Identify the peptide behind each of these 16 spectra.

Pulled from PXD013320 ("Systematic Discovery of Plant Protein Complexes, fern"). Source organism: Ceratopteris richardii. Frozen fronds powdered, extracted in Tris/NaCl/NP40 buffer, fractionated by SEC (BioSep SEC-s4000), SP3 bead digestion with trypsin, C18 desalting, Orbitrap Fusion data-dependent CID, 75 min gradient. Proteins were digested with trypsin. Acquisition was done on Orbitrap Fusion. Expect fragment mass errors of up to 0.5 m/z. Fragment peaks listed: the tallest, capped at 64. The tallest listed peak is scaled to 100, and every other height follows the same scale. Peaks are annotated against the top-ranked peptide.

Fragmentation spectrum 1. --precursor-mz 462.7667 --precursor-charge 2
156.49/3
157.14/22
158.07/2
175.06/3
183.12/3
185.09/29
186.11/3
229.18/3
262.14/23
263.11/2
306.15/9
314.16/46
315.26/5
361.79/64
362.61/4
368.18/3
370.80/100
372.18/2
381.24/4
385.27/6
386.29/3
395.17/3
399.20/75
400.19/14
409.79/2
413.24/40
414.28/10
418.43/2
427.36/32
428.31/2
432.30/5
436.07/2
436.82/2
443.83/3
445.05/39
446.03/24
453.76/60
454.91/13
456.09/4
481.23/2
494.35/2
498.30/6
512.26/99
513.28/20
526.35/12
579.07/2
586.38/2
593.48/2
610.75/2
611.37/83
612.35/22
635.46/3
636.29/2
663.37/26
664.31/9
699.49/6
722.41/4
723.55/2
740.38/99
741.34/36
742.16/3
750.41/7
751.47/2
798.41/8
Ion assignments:
370.80	y6++
512.26	y4
740.38	y6
611.37	y5
399.20	y3
453.76	precursor-H2O++
314.16	b3
413.24	b4
741.34	y6 isotope
427.36	y7++
185.09	b2
663.37	b6
262.14	y2
612.35	y5 isotope
157.14	a2 or y1-H2O
513.28	y4 isotope
400.19	y3 isotope
526.35	b5
414.28	b4 isotope
664.31	b6 isotope
306.15	y5++
750.41	b7
498.30	a5
385.27	a4
381.24	y3-H2O
175.06	y1
395.17	b4-H2O
751.47	b7 isotope
Sequence: ALEVIHSR - 99%
Theoretical neutral mass: 923.5189 Da; Protein match: Chlorophyll a-b binding protein, chloroplastic (KP509_12G001900, A0A8T2TKL3); Observed mass: 923.519 Da

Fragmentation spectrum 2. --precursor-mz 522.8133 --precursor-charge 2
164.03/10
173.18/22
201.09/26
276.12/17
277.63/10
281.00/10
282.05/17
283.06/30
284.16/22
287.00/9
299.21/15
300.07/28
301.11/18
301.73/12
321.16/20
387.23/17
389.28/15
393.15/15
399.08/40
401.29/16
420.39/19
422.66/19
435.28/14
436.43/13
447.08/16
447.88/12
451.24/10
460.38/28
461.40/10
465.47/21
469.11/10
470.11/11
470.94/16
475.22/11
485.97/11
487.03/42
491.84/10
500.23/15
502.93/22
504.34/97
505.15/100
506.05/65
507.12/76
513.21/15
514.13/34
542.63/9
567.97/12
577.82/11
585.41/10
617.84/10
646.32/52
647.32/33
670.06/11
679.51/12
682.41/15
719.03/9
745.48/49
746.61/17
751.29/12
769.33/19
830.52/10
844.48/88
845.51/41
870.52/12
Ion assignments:
844.48	y7
646.32	y5
745.48	y6
845.51	y7 isotope
399.08	b4
514.13	precursor-H2O++
460.38	y4
300.07	b3
201.09	b2
173.18	a2
769.33	b7
276.12	y2
282.05	b3-H2O
746.61	y6 isotope
389.28	y3
870.52	b8
585.41	b5
461.40	y4 isotope
Sequence: SIVVWALTR - 99%
Theoretical neutral mass: 1043.6128 Da; Observed mass: 1043.612 Da

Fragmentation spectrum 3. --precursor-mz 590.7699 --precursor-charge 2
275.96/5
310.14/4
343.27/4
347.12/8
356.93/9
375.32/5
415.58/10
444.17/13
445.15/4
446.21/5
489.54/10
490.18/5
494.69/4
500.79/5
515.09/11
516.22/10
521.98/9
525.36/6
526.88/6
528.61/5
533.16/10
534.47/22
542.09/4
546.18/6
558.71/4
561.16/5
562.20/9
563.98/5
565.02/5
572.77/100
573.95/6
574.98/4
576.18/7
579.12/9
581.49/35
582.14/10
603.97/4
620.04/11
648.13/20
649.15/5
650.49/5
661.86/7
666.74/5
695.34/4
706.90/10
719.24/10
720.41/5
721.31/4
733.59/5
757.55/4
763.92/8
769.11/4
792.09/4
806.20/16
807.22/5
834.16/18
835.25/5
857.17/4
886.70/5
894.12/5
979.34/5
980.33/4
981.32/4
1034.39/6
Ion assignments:
581.49	precursor-H2O++
648.13	y6
834.16	b9
806.20	y8
515.09	b6-H2O
620.04	b7
719.24	y7
533.16	b6
356.93	b4-H2O
347.12	y3
1034.39	b11
835.25	b9 isotope
720.41	y7 isotope
807.22	y8 isotope
446.21	y4
275.96	y2
561.16	y5
649.15	y6 isotope
Sequence: [Acetyl]-ASSSSASDVAEK - 99%
Theoretical neutral mass: 1179.5255 Da; Protein match: Glutathione peroxidase (KP509_32G038600, A0A8T2QUQ0); Observed mass: 1179.525 Da

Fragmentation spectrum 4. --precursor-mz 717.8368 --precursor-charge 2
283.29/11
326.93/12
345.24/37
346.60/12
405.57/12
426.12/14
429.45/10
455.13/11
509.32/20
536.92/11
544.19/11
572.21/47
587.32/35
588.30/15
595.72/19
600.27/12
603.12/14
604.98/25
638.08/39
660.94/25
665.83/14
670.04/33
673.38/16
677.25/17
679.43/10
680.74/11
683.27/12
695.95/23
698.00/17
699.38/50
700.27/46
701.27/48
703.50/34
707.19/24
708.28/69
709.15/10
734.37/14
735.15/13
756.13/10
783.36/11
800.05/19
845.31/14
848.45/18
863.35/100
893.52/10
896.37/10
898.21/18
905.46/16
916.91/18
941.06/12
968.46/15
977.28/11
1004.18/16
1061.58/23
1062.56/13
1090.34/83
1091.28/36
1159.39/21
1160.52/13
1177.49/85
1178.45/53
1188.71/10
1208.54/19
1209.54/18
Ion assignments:
863.35	y8
1177.49	b10
1090.34	b9
1178.45	b10 isotope
701.27	b6
572.21	b5
345.24	y4
1091.28	b9 isotope
587.32	y6
1159.39	b10-H2O
848.45	b7
588.30	y6 isotope
845.31	y8-H2O
734.37	y7
1160.52	b10-H2O isotope
683.27	b6-H2O
977.28	b8
Sequence: SLEEIEM[Oxidation]ELSPAA - 99%
Theoretical neutral mass: 1433.6596 Da; Protein match: Major facilitator superfamily (MFS) profile domain-containing protein (KP509_06G082500, A0A8T2UMV9); Observed mass: 1433.659 Da

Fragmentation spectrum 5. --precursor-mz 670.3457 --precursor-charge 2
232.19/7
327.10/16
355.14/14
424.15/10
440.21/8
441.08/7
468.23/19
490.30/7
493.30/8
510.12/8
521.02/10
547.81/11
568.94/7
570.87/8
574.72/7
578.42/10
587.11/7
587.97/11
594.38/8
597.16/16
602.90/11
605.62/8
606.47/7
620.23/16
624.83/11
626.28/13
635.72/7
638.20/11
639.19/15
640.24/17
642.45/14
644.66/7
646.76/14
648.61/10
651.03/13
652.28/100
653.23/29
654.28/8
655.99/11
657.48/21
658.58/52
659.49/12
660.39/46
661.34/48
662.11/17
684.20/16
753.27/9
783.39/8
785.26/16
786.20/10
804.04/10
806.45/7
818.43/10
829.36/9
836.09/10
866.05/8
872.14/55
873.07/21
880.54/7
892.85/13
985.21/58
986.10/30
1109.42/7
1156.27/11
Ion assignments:
985.21	y9
872.14	y8
661.34	precursor-H2O++
986.10	y9 isotope
873.07	y8 isotope
468.23	b5
684.20	y6
597.16	y5
785.26	y7
327.10	a4
355.14	b4
786.20	y7 isotope
578.42	y11++
510.12	y4
440.21	a5
232.19	y2
Sequence: IAGILSTSSYDGR - 99%
Theoretical neutral mass: 1338.6779 Da; Protein match: Sec16 Sec23-binding domain-containing protein (KP509_02G027200, A0A8T2V440); Observed mass: 1338.677 Da

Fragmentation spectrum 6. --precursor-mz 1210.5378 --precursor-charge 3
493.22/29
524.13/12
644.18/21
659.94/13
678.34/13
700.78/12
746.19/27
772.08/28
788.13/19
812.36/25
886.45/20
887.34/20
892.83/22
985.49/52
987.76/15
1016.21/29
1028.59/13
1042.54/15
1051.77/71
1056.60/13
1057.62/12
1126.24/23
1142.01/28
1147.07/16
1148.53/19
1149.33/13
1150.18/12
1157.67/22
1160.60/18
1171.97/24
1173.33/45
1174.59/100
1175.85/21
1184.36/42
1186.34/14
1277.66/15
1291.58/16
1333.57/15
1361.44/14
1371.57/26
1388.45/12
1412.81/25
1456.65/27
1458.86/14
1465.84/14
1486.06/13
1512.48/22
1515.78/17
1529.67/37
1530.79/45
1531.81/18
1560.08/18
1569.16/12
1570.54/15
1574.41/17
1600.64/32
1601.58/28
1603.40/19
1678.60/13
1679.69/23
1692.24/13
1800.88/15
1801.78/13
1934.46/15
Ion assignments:
985.49	b9
1184.36	b24++
1529.67	y15
1600.64	y16
493.22	y4
1601.58	y16 isotope
1456.65	b29++
886.45	b8
1515.78	b14
1800.88	y18
1333.57	y13
1056.60	b10
1028.59	a10
1801.78	y18 isotope
1569.16	b32++
Sequence: KEAEVETVVADSEQAGADAEAPVAEDQGDGPAPM[Oxidation]ET - 90%
Theoretical neutral mass: 3628.5846 Da; Protein match: Proteasome subunit alpha type (KP509_06G076500, A0A8T2UHY3); Observed mass: 3628.592 Da

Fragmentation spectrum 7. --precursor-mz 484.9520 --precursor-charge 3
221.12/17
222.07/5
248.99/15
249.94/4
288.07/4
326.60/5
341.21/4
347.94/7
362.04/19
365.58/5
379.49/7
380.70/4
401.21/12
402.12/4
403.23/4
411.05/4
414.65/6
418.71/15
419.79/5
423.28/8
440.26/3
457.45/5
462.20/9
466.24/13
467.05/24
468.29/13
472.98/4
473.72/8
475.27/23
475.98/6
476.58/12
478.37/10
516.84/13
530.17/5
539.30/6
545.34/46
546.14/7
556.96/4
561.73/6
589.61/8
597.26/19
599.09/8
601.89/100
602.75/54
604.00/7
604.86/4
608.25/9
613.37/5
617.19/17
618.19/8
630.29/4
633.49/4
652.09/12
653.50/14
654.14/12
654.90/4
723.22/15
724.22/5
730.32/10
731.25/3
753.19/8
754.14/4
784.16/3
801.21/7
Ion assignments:
362.04	b8++
597.26	b13++
617.19	y6
418.71	b9++
723.22	b8
401.21	y8++
652.09	b7
730.32	y7
462.20	b10++
618.19	y6 isotope
365.58	y7++
530.17	y5
724.22	b8 isotope
731.25	y7 isotope
Sequence: VGVPDAIAISQAAIK - 90%
Theoretical neutral mass: 1451.8348 Da; Protein match: Glycine cleavage system P protein (KP509_33G048300, A0A8T2QQG9); Observed mass: 1451.834 Da

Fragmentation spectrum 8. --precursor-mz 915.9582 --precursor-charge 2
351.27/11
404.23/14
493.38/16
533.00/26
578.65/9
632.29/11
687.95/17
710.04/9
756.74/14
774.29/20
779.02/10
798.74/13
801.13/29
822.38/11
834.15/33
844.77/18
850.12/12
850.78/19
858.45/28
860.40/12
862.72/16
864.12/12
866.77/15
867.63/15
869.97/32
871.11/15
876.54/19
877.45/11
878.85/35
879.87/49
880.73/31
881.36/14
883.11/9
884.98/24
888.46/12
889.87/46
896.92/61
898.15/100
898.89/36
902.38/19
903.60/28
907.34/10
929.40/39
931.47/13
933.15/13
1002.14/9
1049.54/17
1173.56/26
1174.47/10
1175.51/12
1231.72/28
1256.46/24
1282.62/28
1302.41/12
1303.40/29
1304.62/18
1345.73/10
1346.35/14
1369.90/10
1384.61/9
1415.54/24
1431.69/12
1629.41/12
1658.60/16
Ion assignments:
929.40	y9
533.00	y5
1173.56	y11
1415.54	y13
902.38	b8
1302.41	y12
632.29	y6
1174.47	y11 isotope
Sequence: LSSQLEDEPSLVDTAAR - 90%
Theoretical neutral mass: 1829.9007 Da; Protein match: Ubiquitin-like domain-containing protein (KP509_07G089300, A0A8T2UD14); Observed mass: 1829.902 Da

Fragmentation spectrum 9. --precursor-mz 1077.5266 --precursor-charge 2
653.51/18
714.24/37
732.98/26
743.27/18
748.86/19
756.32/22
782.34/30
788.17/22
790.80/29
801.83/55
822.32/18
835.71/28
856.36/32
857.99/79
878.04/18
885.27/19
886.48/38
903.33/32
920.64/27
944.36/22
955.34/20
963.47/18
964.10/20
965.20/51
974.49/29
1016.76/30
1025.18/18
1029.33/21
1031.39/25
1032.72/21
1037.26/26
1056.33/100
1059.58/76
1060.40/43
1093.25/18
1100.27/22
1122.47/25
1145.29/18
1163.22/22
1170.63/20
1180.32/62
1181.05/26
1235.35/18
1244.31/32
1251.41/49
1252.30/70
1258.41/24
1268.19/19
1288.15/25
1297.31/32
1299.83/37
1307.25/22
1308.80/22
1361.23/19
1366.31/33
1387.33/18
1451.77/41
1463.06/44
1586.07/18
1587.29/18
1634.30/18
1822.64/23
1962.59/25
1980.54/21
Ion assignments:
1180.32	y10
965.20	y8
1251.41	y11
1451.77	y13
903.33	b8
974.49	b9
790.80	y14++
1258.41	b12-H2O
885.27	b8-H2O
1093.25	y9
878.04	y7
Sequence: AIEIFETVASQSM[Oxidation]NNNLTR - 90%
Theoretical neutral mass: 2153.0423 Da; Protein match: Alpha-soluble NSF attachment protein (KP509_17G037800, A0A8T2SUC5); Observed mass: 2153.039 Da

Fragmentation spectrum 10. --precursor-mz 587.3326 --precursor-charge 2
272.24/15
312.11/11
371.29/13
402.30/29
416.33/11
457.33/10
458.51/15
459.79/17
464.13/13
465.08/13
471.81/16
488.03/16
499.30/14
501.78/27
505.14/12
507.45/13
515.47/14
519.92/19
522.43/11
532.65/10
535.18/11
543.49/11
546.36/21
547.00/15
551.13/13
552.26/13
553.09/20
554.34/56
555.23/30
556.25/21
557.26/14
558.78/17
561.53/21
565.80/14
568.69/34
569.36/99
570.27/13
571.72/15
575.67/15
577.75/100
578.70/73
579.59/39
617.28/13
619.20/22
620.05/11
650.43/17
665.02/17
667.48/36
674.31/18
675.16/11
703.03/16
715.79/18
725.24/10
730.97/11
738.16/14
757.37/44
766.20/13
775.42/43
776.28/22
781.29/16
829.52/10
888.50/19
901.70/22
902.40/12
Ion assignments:
775.42	y9
667.48	b8-H2O
402.30	y4
776.28	y9 isotope
546.36	y6
888.50	y10
674.31	y8
371.29	a4
617.28	y7
829.52	b10
Sequence: TALITGAGSGIGR - 99%
Theoretical neutral mass: 1172.6513 Da; Observed mass: 1172.651 Da

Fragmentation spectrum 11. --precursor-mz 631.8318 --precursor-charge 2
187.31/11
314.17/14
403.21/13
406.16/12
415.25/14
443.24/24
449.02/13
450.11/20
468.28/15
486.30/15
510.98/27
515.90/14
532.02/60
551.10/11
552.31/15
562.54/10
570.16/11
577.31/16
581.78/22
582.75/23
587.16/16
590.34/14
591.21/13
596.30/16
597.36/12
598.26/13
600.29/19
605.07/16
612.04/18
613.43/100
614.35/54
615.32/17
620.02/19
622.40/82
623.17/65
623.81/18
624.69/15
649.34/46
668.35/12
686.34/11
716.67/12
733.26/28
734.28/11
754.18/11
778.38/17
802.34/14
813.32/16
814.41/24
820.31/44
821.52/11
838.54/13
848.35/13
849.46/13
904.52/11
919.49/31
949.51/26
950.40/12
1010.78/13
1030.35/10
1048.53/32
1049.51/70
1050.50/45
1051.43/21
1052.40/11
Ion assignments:
622.40	precursor-H2O++
649.34	y6
1048.53	y10
919.49	y9
814.41	b8
596.30	b6-H2O
468.28	b5-H2O
486.30	b5
415.25	b4
848.35	y8
Sequence: TLEAAQSLQSSK - 99%
Theoretical neutral mass: 1261.6514 Da; Observed mass: 1261.649 Da

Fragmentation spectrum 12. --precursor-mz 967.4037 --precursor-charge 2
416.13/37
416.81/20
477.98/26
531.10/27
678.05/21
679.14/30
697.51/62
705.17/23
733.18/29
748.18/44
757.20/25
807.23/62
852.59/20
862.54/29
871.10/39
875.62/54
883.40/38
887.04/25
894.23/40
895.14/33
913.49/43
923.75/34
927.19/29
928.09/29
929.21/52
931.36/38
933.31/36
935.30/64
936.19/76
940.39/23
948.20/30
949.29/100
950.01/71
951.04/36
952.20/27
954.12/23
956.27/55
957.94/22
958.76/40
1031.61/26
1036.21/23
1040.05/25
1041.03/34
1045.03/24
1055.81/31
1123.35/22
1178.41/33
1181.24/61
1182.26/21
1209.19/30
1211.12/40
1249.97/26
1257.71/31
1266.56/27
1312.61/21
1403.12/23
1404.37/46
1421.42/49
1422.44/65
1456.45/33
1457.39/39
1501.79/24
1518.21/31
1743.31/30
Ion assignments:
807.23	y6
894.23	y7
416.13	y3
1456.45	y13
531.10	y4
477.98	b5
1040.05	b11
1036.21	y9
1123.35	y10
678.05	y5
Sequence: [Gln->pyro-Glu]-QHGGDM[Oxidation]EGSAASEFDLQR - 90%
Theoretical neutral mass: 1932.7908 Da; Protein match: 60S acidic ribosomal protein P3 (KP509_24G014300, A0A8T2RVB9); Observed mass: 1932.793 Da

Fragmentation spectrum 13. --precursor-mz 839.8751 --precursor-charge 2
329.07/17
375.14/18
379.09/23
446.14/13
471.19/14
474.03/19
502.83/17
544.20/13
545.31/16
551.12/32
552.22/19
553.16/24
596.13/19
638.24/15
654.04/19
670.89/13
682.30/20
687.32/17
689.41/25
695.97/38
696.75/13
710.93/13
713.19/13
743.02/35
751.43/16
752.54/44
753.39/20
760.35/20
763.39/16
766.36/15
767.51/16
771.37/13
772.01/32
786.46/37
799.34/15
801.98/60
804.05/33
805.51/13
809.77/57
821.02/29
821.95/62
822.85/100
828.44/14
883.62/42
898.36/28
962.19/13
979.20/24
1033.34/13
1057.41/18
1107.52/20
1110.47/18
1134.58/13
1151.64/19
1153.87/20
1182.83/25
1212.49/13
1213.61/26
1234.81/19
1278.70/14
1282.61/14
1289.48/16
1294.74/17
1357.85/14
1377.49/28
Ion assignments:
551.12	y5
898.36	y8
553.16	b4
379.09	y3
1110.47	b9-H2O
1057.41	b8
751.43	y7
763.39	b6-H2O
1289.48	y11
1282.61	b11-H2O
Sequence: EM[Oxidation]IYDLFEAATGM[Oxidation]R - 90%
Theoretical neutral mass: 1677.7378 Da; Observed mass: 1677.736 Da

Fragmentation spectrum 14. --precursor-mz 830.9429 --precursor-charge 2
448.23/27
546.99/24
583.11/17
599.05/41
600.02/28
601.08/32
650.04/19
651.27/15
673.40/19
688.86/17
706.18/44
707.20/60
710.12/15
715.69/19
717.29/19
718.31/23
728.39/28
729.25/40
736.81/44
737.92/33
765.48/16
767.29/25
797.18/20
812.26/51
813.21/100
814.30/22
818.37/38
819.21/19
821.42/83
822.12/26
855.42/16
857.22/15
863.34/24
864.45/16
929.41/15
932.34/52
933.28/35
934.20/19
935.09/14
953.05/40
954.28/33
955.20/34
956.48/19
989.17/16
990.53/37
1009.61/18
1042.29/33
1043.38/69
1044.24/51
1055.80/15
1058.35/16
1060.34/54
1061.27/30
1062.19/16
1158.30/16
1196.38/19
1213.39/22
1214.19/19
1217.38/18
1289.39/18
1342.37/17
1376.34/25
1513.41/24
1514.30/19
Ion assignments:
1060.34	y10
932.34	y9
812.26	b8-H2O
729.25	b7
933.28	y9 isotope
601.08	b6
1061.27	y10 isotope
448.23	y4
822.12	precursor-H2O++
546.99	y5
1213.39	b12
1196.38	b12-NH3
717.29	y7
583.11	b6-H2O
1342.37	b13
Sequence: SVVSDLQTNGLVETAK - 99%
Theoretical neutral mass: 1659.8679 Da; Protein match: Small rubber particle protein (KP509_16G074600, A0A8T2T1K6); Observed mass: 1659.871 Da

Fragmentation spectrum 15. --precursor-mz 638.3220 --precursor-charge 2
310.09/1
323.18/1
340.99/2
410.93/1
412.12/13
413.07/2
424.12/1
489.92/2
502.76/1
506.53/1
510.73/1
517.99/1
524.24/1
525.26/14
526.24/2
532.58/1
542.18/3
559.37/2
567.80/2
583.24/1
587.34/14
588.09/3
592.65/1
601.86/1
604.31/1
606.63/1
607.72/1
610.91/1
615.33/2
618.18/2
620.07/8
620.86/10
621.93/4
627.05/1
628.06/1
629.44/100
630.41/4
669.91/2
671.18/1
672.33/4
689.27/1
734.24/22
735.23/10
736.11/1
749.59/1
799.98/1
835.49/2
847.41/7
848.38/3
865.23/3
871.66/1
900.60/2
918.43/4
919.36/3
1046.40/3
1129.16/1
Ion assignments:
629.44	precursor-H2O++
734.24	y5
525.26	b5-NH3
587.34	y4
412.12	b4-NH3
735.23	y5 isotope
847.41	y6
672.33	b6-NH3
918.43	y7
542.18	b5
1046.40	y8
848.38	y6 isotope
919.36	y7 isotope
340.99	b3-NH3
413.07	b4-NH3 isotope
526.24	b5-NH3 isotope
Sequence: QTQALFYNYK - 99%
Theoretical neutral mass: 1274.6295 Da; Observed mass: 1274.629 Da

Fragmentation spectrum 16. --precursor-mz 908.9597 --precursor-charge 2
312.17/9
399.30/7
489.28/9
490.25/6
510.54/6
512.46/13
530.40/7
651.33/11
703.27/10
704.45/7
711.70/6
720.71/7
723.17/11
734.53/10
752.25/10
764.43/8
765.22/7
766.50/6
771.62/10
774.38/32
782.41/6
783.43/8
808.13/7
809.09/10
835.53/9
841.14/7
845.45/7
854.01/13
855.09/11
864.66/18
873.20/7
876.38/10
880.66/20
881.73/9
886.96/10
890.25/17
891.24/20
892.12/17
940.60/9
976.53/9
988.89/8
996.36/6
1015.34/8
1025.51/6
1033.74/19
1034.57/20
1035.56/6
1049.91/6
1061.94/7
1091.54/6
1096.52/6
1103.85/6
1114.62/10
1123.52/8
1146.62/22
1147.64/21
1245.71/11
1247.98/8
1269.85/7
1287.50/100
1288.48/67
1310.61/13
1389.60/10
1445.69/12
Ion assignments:
1287.50	y12
1288.48	y12 isotope
774.38	y7
1310.61	b13-H2O
703.27	y6
1114.62	b11
976.53	y9
489.28	y4
399.30	b4-H2O
845.45	y8
530.40	b5
1025.51	b10-H2O
1096.52	b11-H2O
1091.54	y10
Sequence: TLSDLPVDMAATLQEGR - 90%
Theoretical neutral mass: 1815.9037 Da; Protein match: Protein RETICULATA-RELATED 4, chloroplastic-like (KP509_29G029100, A0A8T2R7Z9); Observed mass: 1815.905 Da